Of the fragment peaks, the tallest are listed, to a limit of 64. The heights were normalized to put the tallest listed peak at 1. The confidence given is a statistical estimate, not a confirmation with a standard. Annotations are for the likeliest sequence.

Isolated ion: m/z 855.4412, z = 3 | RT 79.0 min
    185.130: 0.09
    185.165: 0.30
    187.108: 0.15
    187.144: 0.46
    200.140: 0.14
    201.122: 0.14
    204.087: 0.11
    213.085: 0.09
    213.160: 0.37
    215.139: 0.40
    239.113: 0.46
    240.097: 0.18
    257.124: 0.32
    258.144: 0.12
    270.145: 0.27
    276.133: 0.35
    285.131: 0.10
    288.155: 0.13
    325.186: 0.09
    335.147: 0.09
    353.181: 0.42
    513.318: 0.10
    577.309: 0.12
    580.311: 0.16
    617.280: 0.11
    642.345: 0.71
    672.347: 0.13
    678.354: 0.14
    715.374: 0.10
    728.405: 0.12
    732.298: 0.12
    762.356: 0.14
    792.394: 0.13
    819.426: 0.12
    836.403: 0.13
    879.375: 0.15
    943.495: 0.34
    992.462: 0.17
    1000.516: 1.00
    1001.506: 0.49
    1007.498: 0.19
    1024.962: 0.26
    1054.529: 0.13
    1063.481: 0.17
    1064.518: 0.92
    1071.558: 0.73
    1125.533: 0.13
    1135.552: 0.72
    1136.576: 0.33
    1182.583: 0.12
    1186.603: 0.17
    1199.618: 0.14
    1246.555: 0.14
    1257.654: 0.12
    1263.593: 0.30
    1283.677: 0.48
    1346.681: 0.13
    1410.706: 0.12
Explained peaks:
y5 577.31
y6 678.35
y7 792.39
y10 1007.50
y11 1064.52
y12 1135.55
y13 1263.59
y14 1410.71
b2 257.12
b12++ 715.37
y7-CH4SO 728.41
y10-CH4SO 943.50
y11-CH4SO 1000.52
y14-CH4SO 1346.68
b2-H2O 239.11
b2-NH3 240.10
b3-NH3 353.18
b5-H2O 580.31
b11-H2O 1283.68
b11-H2O++ 642.35
b23-H2O++ 1186.60
Peptide: QQILDKLDSIFQAGGGTNTAM[Oxidation]ALR
P(correct): 90%
Modifications: oxidation on M21
Elemental formula: C109H182N32O37S
Precursor mass error: -1.8 ppm
Explained intensity: 50%
Cleavages seen: 9 of 23
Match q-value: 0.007
Taxon: Dreissena polymorpha
Observed mass: 2563.302 Da

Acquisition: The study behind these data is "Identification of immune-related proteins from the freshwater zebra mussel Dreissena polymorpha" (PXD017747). Sample species: Dreissena polymorpha. The proteins underwent trypsin digestion. Instrument = Q Exactive HF.